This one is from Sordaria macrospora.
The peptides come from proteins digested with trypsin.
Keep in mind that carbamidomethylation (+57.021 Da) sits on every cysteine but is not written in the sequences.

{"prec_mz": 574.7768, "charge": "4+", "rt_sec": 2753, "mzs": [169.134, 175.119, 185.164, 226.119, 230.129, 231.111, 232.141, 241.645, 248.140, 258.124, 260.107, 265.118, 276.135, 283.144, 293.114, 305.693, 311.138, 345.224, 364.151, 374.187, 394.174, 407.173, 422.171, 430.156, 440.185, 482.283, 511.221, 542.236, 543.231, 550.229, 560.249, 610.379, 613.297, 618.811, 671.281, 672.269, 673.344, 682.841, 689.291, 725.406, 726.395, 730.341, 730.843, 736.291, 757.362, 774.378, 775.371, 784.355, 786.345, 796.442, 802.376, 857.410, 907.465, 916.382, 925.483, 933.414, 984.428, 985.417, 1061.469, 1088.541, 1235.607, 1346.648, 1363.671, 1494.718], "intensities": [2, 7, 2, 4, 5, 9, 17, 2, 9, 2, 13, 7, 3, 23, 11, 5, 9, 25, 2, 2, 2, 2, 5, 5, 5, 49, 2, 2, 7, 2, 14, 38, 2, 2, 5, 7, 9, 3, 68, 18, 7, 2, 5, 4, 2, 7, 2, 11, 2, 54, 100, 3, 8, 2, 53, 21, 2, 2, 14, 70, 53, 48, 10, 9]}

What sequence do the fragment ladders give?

Converting the precursor at m/z 574.7768 (4+) to neutral mass gives 2295.078 Da.

The y ions, taken from the C-terminus, build up from water plus a proton (19.018):
y1 175.119: +156.101 = R
y2 232.141: +57.022 = G
y3 345.224: +113.083 = L/I
y4 482.283: +137.059 = H
y5 610.379: +128.096 = K
y6 725.406: +115.027 = D
y7 796.442: +71.036 = A
y8 925.483: +129.041 = E
y9 1088.541: +163.058 = Y
y10 1235.607: +147.066 = F
y11 1363.671: +128.064 = Q
y12 1494.718: +131.047 = M
Mass difference, last y ion to MH+: 801.37 = an unread stretch

b series (read from the N-terminus; start 1.007, a proton):
b? 374.187: +373.180 = an unread stretch
b? 560.249: +186.062 = a gap consistent with W, or A + D, or E + G
b? 689.291: +129.042 = E
b? 802.376: +113.085 = L/I
b? 933.414: +131.038 = M
b? 1061.469: +128.055 = Q

That gives (373.180 Da)(186.062 Da)ELMQFYEADKHLGR; these steps do not settle the rest. Read L as L or I.

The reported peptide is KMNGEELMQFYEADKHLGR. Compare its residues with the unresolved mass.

Gap 373.180 -> KMN (373.178)
Gap 186.062 -> GE (186.064)
Calculated mass 2295.078 Da; observed 2295.078 Da.

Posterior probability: 0.99
Ions assigned: 175.119 -> y1+ | 232.141 -> y2+ | 345.224 -> y3+ | 482.283 -> y4+ | 241.645 -> y4++ | 610.379 -> y5+ | 305.693 -> y5++ | 725.406 -> y6+ | 796.442 -> y7+ | 925.483 -> y8+ | 1088.541 -> y9+ | 1235.607 -> y10+ | 1363.671 -> y11+ | 1494.718 -> y12+ | 374.187 -> b3+ | 560.249 -> b5+ | 689.291 -> b6+ | 802.376 -> b7+ | 933.414 -> b8+ | 1061.469 -> b9+ | 786.345 -> b13++ | 907.465 -> y8-H2O+ | 1346.648 -> y11-NH3+ | 542.236 -> b5-H2O+ | 671.281 -> b6-H2O+ | 672.269 -> b6-NH3+ | 916.382 -> b8-NH3+ | 774.378 -> a7+ | 248.140 -> int(QF-CO) | 260.107 -> int(MQ) | 265.118 -> int(YE-CO) | 276.135 -> int(QF) | 283.144 -> int(FY-CO) | 293.114 -> int(YE) | 311.138 -> int(FY) | 364.151 -> int(YEA) | 407.173 -> int(MQF) | 430.156 -> int(NGEE) | 511.221 -> int(FYEA)